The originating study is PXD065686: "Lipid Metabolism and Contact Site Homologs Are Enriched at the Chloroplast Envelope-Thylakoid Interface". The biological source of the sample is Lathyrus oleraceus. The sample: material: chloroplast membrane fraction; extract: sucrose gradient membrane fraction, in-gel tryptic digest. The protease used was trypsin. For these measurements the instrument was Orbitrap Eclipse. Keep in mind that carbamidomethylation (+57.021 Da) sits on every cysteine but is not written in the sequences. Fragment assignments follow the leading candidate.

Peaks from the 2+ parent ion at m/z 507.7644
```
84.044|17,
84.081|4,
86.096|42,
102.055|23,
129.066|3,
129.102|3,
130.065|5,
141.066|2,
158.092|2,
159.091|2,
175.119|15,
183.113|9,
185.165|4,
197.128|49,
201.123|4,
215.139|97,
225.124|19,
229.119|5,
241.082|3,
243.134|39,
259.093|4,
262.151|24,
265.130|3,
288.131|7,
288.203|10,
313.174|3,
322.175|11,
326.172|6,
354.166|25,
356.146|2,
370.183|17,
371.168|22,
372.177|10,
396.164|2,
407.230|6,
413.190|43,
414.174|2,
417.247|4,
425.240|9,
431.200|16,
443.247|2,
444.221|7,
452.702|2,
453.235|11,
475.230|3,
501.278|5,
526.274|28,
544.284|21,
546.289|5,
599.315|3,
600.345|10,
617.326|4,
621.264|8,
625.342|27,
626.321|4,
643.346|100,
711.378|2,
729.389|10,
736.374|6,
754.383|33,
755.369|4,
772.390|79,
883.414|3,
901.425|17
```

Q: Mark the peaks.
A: 175.12 y1 +R, 417.25 y3 +KN, 546.29 y4 +E, 643.35 y5 +P, 322.18 y5^2, 772.39 y6 +E, 901.43 y7 +Q[+0.9840], 243.13 b2 +LQ[+0.9840], 372.18 b3 +E, 158.09 y1-NH3, 625.34 y5-H2O, 626.32 y5-NH3, 313.17 y5-H2O^2, 754.38 y6-H2O, 755.37 y6-NH3, 883.41 y7-H2O, 225.12 b2-H2O, 354.17 b3-H2O, 215.14 a2, 241.08 Q[+0.9840]E-H2O internal, 259.09 Q[+0.9840]E internal, 84.04 immonium E-H2O, 84.08 immonium K-NH3, 86.10 immonium L/I, 102.06 immonium E

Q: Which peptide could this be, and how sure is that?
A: LQ[+0.9840]EPEKNR
Probability: 99%